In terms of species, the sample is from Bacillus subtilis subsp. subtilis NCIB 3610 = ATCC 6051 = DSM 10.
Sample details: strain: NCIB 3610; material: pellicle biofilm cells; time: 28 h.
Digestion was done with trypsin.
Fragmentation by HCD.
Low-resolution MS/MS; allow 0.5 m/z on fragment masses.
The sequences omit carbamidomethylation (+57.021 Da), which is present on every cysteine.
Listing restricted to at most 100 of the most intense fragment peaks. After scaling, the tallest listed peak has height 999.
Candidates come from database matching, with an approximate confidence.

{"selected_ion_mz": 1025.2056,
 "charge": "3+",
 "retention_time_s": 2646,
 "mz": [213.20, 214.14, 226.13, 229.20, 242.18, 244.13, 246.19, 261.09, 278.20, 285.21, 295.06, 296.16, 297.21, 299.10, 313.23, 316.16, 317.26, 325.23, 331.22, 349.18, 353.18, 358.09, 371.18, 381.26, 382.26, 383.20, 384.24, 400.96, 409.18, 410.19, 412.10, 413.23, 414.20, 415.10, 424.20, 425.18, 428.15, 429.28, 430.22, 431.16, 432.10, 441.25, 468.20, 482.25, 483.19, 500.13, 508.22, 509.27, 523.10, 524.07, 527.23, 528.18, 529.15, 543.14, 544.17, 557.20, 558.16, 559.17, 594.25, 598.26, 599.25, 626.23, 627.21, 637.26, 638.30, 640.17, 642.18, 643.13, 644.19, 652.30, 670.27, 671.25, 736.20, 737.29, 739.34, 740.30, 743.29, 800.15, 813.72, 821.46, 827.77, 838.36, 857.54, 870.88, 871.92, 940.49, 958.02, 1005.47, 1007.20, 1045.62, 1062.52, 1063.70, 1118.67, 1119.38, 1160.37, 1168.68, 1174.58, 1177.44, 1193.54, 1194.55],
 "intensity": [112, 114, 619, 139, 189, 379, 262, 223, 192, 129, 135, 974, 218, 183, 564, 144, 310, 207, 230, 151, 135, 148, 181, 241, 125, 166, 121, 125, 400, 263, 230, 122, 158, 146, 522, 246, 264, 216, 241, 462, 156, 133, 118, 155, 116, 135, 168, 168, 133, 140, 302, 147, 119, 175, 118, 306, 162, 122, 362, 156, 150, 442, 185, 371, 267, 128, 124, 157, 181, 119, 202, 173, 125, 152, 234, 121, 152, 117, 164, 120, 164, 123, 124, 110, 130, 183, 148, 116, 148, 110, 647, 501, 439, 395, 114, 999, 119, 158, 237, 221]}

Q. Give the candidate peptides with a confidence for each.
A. SDKPVVIVGSMRPSTAISADGPSNLYNAVK
Estimated probability: 0.99

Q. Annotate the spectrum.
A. 246.19 (y2), 317.26 (y3), 414.20 (y4-NH3), 428.15 (b4), 431.16 (y4), 432.10 (y4 iso1), 509.27 (b5-H2O), 527.23 (b5), 557.20 (b11++), 594.25 (y5), 598.26 (a6), 626.23 (b6), 627.21 (b6 iso1), 739.34 (b7), 740.30 (b7 iso1), 821.46 (y7 or b8-NH3), 838.36 (b8), 1005.47 (y9), 1062.52 (y10), 1063.70 (y10 iso1), 1118.67 (y22++), 1177.44 (y11)

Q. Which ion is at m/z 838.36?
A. m/z 838.36 is assigned as b8, that is, the first 8 residues (SDKPVVIV), charge 1+.

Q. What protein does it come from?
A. L-asparaginase 2 (ansZ, O34482), residues 157 to 186.